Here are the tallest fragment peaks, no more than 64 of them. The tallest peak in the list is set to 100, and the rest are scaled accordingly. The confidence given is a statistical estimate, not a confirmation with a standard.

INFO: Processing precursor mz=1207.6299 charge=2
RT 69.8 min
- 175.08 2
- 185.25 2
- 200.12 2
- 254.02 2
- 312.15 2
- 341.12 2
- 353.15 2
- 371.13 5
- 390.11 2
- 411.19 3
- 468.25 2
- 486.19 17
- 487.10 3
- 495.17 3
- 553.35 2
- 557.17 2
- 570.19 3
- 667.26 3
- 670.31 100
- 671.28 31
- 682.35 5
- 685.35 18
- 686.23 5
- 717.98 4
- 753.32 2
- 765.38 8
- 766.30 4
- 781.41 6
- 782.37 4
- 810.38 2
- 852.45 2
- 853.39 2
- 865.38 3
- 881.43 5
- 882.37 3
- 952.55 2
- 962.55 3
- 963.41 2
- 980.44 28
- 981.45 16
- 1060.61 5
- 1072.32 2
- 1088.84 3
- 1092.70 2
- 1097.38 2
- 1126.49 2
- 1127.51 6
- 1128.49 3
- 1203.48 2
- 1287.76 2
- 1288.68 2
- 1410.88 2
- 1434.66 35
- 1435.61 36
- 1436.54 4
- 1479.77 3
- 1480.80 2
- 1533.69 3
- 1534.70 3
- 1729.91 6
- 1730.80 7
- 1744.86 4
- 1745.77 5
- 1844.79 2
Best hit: AKPSSVDPVVPPIPMNDPPPGFR
How sure: fairly confident
Mods: none; Formula: C110H172N28O31S; Mass error: -0.5 ppm; Intensity explained: 77%; Protein match: Pyruvate carboxylase (LOC108715122, A0A1L8GCZ4); Protein's organism: Xenopus laevis
Matched peaks:
175.08: y1
670.31: y6
1127.51: y10
1434.66: y13
717.98: y13++
1533.69: y14
1729.91: y16
865.38: y16++
200.12: b2
570.19: b6
685.35: b7
782.37: b8
980.44: b10
1287.76: b13
1744.86: b17
553.35: b6-NH3
667.26: b7-H2O
765.38: b8-NH3
962.55: b10-H2O
1060.61: b11-NH3
952.55: a10
671.28: y6 13C
686.23: b7 13C
766.30: b8-NH3 13C
981.45: b10 13C
1128.49: y10 13C
1288.68: b13 13C
1435.61: y13 13C
1534.70: y14 13C
1730.80: y16 13C

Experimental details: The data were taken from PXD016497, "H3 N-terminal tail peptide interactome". Organism: Xenopus laevis. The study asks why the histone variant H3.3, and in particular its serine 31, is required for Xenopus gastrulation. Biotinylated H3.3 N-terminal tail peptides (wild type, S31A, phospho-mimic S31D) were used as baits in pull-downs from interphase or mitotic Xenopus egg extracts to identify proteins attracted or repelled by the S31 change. Peptides were generated by digestion with trypsin. Mass spectrometer: Orbitrap Fusion. Fragmentation method: HCD. Expect fragment mass errors of up to 0.5 m/z.